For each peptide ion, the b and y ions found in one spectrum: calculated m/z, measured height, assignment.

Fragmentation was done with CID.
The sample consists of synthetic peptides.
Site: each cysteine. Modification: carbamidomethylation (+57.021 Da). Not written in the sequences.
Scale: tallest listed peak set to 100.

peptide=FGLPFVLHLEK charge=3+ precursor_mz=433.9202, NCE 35
147.113	1	y1
195.123	1	y3 2+
205.097	8	b2
263.653	1	y4 2+
276.155	1	y2
318.181	6	b3
320.195	1	y5 2+
369.729	1	y6 2+
389.239	1	y3
415.234	1	b4
443.263	1	y7 2+
456.261	1	b8 2+
491.790	100	y8 2+
512.803	1	b9 2+
526.298	2	y4
548.332	21	y9 2+
562.302	2	b5
576.842	32	y10 2+
577.324	32	b10 2+
639.382	3	y5
661.371	1	b6
738.451	2	y6
774.455	1	b7
885.519	1	y7
911.514	1	b8
982.572	1	y8
1024.598	1	b9

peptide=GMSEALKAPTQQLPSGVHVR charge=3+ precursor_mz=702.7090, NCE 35
206.127	1	y3 2+
274.187	1	y2
276.101	1	b3
284.172	1	y5 2+
327.688	1	y6 2+
359.184	1	b7 2+
376.214	16	y7 2+
405.144	1	b4
411.246	2	y3
432.756	3	y8 2+
443.229	1	b9 2+
476.181	2	b5
496.785	1	y9 2+
510.315	1	y4
557.782	2	b11 2+
560.815	2	y10 2+
567.336	3	y5
589.265	6	b6
611.339	2	y11 2+
621.811	16	b12 2+
654.368	13	y6
659.865	9	y12 2+
678.353	28	b13 2+
695.383	7	y13 2+
717.360	3	b7
751.421	100	y7
759.431	13	y14 2+
770.395	2	b15 2+
788.397	7	b8
798.906	1	b16 2+
815.973	6	y15 2+
848.440	1	b17 2+
851.492	9	y16 2+
864.505	7	y8
885.450	1	b9
916.013	6	y17 2+
916.970	3	b18 2+
959.529	10	y18 2+
966.504	2	b19 2+
986.498	1	b10
992.564	4	y9
1114.556	6	b11
1120.622	1	y10
1221.670	1	y11
1242.615	2	b12
1355.699	6	b13

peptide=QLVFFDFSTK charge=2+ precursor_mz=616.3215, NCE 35
242.150	12	b2
248.160	2	y2
299.148	1	y5 2+
335.193	8	y3
341.218	16	b3
372.682	1	y6 2+
482.261	29	y4
488.287	3	b4
597.288	56	y5
635.355	2	b5
744.356	100	y6
750.382	4	b6
891.425	98	y7
897.451	1	b7
984.483	1	b8
990.493	50	y8
1085.530	1	b9
1103.577	1	y9

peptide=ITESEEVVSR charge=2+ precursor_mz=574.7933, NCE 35
175.119	3	y1
215.139	21	b2
262.151	31	y2
344.182	5	b3
359.690	1	y6 2+
361.219	34	y3
403.206	1	y7 2+
431.214	7	b4
467.727	8	y8 2+
518.251	17	y9 2+
560.256	11	b5
589.330	35	y5
689.299	8	b6
718.373	24	y6
788.367	18	b7
805.405	49	y7
887.436	20	b8
934.448	100	y8
974.468	6	b9
1035.495	13	y9

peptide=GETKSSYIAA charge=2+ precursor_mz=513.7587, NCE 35
161.092	9	y2
187.071	3	b2
252.127	1	b5 2+
274.176	2	y3
288.119	1	b3
370.203	1	y7 2+
377.174	1	b7 2+
416.214	6	b4
420.727	1	y8 2+
433.716	11	b8 2+
437.239	4	y4
469.235	100	b9 2+
485.248	1	y9 2+
503.246	1	b5
524.271	1	y5
590.278	4	b6
611.304	2	y6
739.398	2	y7
753.341	7	b7
840.446	7	y8
866.425	41	b8
937.463	2	b9
969.489	1	y9

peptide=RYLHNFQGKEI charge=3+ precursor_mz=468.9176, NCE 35
132.102	1	y1
195.123	6	y3 2+
217.132	1	b3 2+
261.145	4	y2
285.661	27	b4 2+
287.663	1	y5 2+
320.172	4	b2
342.682	100	b5 2+
361.198	5	y6 2+
389.239	3	y3
416.217	49	b6 2+
418.219	9	y7 2+
433.256	35	b3
446.261	25	y4
480.246	30	b7 2+
486.749	3	y8 2+
508.757	30	b8 2+
543.291	1	y9 2+
570.315	45	b4
572.804	41	b9 2+
574.320	25	y5
624.822	1	y10 2+
637.325	27	b10 2+
684.358	8	b5
721.388	19	y6
831.426	5	b6
835.431	9	y7
959.485	3	b7
972.490	1	y8
1016.506	1	b8
1085.574	1	y9
1144.601	1	b9

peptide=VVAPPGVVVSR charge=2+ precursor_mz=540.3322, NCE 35
175.119	1	y1
199.144	8	b2
262.151	1	y2
270.181	6	b3
280.182	1	y5 2+
308.692	1	y6 2+
357.219	2	y7 2+
361.219	1	y3
367.234	1	b4
405.745	100	y8 2+
441.264	42	y9 2+
460.288	3	y4
464.287	1	b5
490.798	1	y10 2+
521.308	1	b6
559.356	1	y5
616.378	1	y6
620.377	2	b7
713.430	7	y7
719.445	1	b8
810.483	17	y8
818.513	1	b9
881.520	24	y9
905.545	1	b10
980.589	1	y10

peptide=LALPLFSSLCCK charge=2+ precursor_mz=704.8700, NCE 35
298.213	7	b3
307.143	1	y2
395.265	2	b4
451.199	1	y7 2+
467.174	7	y3
507.741	1	y8 2+
508.349	4	b5
556.267	100	y9 2+
580.258	3	y4
612.809	51	y10 2+
648.328	1	y11 2+
655.418	10	b6
667.290	7	y5
742.450	3	b7
754.322	14	y6
829.482	2	b8
901.391	11	y7
942.566	3	b9
1014.475	3	y8
1102.597	2	b10
1111.527	71	y9
1224.612	3	y10
1262.627	2	b11
1295.649	1	y11